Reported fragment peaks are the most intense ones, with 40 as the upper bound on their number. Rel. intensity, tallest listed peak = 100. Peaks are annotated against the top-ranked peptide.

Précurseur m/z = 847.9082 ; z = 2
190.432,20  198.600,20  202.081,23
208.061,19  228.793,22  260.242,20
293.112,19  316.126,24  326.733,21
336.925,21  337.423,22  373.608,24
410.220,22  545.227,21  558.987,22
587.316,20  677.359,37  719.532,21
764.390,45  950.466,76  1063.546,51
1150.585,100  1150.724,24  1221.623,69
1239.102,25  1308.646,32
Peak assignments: 202.08 b2 | 316.13 b3 | 545.23 b6 | 677.36 y7 | 764.39 y8 | 950.47 y9 | 1063.55 y10 | 1150.59 y11 | 1221.62 y12 | 1308.65 y13
What it could be: {"NSNASASLWSGTTATAR": "99%"}
Chemical formula: C69H111N23O27; Precursor mass error: -0.1 ppm; Share of listed intensity explained: 58%; From protein: Acylphosphatase-like domain-containing protein (CTHT_0009720, G0S0E4); Position in protein: 220-236; Protein's organism: Chaetomium thermophilum

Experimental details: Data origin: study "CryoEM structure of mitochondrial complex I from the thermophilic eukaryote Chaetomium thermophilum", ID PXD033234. The analysed material came from Thermochaetoides thermophila. Conditions of this sample: material: purified mitochondrial complex I. The sample was digested using trypsin. These are HCD spectra acquired on Orbitrap Fusion Lumos.